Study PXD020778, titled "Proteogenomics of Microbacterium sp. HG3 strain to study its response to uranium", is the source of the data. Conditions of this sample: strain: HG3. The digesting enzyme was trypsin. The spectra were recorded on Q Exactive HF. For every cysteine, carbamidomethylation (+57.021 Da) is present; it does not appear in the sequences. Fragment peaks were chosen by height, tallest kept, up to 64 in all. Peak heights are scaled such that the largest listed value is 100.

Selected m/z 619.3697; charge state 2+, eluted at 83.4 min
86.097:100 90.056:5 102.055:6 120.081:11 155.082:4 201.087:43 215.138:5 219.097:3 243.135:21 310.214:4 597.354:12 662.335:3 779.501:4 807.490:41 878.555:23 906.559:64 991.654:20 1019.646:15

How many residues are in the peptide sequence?
11 amino acid residues.

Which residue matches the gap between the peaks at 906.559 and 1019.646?
Here the gap is 113.087, a match for leucine or isoleucine (L/I) with its residue mass of 113.084.

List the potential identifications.
RPMIVPLVIEA (0.99)

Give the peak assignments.
86.097 (Imm-L/I); 90.056 (y1); 102.055 (Imm-E); 201.087 (y2-H2O); 215.138 (IE-CO internal); 219.097 (y2); 243.135 (IE internal); 310.214 (IVP internal); 597.354 (b5); 779.501 (a7); 807.490 (b7); 906.559 (b8); 991.654 (a9); 1019.646 (b9)

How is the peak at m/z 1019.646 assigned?
m/z 1019.646 is identified as b9, representing the first 9 residues (RPMIVPLVI), charge 1+.

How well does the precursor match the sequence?
Error in ppm: -1.3 (calculated m/z 619.3705).

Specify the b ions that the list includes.
b5, b7, b8 and b9.